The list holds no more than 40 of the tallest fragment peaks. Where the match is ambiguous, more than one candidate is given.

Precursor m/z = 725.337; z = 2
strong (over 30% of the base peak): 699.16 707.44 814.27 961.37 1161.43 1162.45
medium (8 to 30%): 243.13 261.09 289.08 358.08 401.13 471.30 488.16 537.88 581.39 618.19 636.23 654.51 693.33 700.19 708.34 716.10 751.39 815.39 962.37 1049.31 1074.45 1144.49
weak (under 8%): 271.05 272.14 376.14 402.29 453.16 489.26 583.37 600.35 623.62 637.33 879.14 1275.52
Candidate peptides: {"(ac)-VFSLM(ox)DPNSPER": "80%", "another sequence or form": "20%"}
Measured neutral mass: 1448.659 Da
Peak assignments:
- a2, 261.09
- b2-H2O, 271.05
- b2, 289.08
- b3-H2O, 358.08
- b3, 376.14
- y3, 401.13
- y3 isotope, 402.29
- b4-H2O, 471.30
- y4, 488.16
- y9++, 537.88
- y10++, 581.39
- b5-H2O, 618.19
- b5, 636.23
- b5 isotope, 637.33
- y6, 699.16
- y6 isotope, 700.19
- prec-H2O++, 716.10
- b6, 751.39
- y7, 814.27
- y7 isotope, 815.39
- y8, 961.37
- b8, 962.37
- b9, 1049.31
- y9, 1074.45
- y10-NH3, 1144.49
- y10, 1161.43
- y10 isotope, 1162.45
- b11, 1275.52

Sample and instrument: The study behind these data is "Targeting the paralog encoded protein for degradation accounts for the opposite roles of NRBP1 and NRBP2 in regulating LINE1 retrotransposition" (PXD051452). Sample: Homo sapiens. Recorded for this sample: strain: MCF-7; material: cells; extract: immunoprecipitate, in-gel trypsin digest. The enzyme used for digestion was trypsin. MS2 resolution: low (0.5 m/z tolerance).